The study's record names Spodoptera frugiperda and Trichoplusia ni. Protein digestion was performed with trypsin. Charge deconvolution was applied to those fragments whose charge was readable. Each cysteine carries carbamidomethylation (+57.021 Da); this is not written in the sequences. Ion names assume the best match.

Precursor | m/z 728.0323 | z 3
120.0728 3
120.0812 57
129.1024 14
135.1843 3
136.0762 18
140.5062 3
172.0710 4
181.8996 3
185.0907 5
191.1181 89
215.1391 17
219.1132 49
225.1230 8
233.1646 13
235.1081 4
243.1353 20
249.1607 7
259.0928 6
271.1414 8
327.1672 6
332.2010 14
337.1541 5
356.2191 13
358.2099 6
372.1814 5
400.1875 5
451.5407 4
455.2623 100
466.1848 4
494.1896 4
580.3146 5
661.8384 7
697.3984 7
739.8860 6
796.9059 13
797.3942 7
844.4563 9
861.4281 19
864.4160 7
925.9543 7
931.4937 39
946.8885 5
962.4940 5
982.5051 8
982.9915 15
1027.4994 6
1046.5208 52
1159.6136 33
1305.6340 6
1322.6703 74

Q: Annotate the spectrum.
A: y3 at 358.2099, y4 at 455.2623, y6 at 697.3984, y7 at 844.4563, y8 at 931.4937, y9 at 1046.5208, y10 at 1159.6136, y10^2 at 580.3146, y11 at 1322.6703, y11^2 at 661.8384, y13^2 at 739.8860, y14^2 at 796.9059, y15^2 at 861.4281, y16^2 at 925.9543, y17^2 at 982.5051, b2 at 219.1132, b3 at 332.2010, b15^2 at 864.4160, y1-H2O at 129.1024, y11-NH3 at 1305.6340, a2 at 191.1181, NG internal at 172.0710, LE-CO internal at 215.1391, LE-H2O internal at 225.1230, SF internal at 235.1081, LE internal at 243.1353, EE internal at 259.0928, NGV internal at 271.1414, immonium F at 120.0812, immonium Y at 136.0762

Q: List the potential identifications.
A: AFLEENGVYLDSFNKPPNK (prob. 99%)

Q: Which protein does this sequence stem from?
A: Probable RNA-binding protein 19 (LOC113499013, A0A7E5W3E5, Trichoplusia ni), residues 527 to 545.